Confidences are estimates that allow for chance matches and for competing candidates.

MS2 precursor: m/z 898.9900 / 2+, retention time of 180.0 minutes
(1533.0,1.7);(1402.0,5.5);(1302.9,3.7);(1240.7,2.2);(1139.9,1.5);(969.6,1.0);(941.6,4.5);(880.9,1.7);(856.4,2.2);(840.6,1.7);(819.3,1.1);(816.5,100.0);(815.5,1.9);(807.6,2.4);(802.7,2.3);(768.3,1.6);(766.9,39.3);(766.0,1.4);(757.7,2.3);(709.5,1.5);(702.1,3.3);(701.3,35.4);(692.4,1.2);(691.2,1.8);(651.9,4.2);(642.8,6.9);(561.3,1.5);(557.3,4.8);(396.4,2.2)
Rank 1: [TMT6plex]-LTLPADTPTYVMVF
ID confidence: 90%
Molecular formula: C82[13C]4H134N15[15N]O23S
Error: +1.2 ppm
Share of listed intensity explained: 12%
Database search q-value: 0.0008
From protein: 97 kDa heat shock protein (PAPYR_1497, A0ABQ8UTH8)
Species: Paratrimastix pyriformis
Measured neutral mass: 1795.965 Da
Peptide ends: one end was not made by the enzyme
Residues the ladder does not order: L1-L3, P4-D6, P8-Y10, V13-F14
Assigned peaks:
396.4	y(3)
856.4	y(7)
1240.7	y(11)
557.3	b(3)
840.6	b(6)
941.6	b(7)
1302.9	b(10)
1402.0	b(11)
1533.0	b(12)

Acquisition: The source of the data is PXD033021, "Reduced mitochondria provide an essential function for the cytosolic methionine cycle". Sampled organism(s): Paratrimastix pyriformis. Digestion was done with trypsin. Instrument = Orbitrap Fusion; fragmentation = CID. Expect fragment mass errors of up to 0.5 m/z.